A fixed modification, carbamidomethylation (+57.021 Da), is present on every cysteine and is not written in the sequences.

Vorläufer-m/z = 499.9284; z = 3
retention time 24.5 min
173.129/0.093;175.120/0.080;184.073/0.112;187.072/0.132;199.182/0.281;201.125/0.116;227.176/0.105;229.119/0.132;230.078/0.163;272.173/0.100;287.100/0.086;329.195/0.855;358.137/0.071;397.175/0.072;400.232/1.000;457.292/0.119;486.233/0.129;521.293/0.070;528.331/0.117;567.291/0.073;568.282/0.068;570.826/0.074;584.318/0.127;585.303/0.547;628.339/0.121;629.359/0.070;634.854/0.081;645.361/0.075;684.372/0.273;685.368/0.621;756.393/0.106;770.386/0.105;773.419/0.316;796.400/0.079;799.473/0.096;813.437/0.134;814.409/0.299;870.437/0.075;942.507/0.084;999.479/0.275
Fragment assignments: y1 = 175.12 | y2 = 272.17 | y3 = 329.20 | y4 = 400.23 | y6 = 628.34 | y7 = 685.37 | y8 = 814.41 | b5 = 486.23 | b6 = 585.30 | b7 = 684.37 | b9 = 870.44 | b10 = 999.48 | y8-H2O = 796.40 | b6-H2O = 567.29 | internal EG = 187.07 | internal VE-CO = 201.13 | internal VE = 229.12 | internal NN[Deamidated] = 230.08 | internal NN[Deamidated]G = 287.10 | internal NN[Deamidated]GA = 358.14
Best candidate: KNN[Deamidated]GAVVEGEVAGPR [80%] / KN[Deamidated]NGAVVEGEVAGPR [20%]
These differ only in where the modification sits.
Source protein: Leucine-rich repeat and immunoglobulin-like domain-containing nogo receptor-interacting protein 2 (LINGO2, Q7L985) | Protein positions: 585-599

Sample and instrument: The origin of the sample is Homo sapiens. The enzyme used for digestion was trypsin. The fragmentation method was HCD.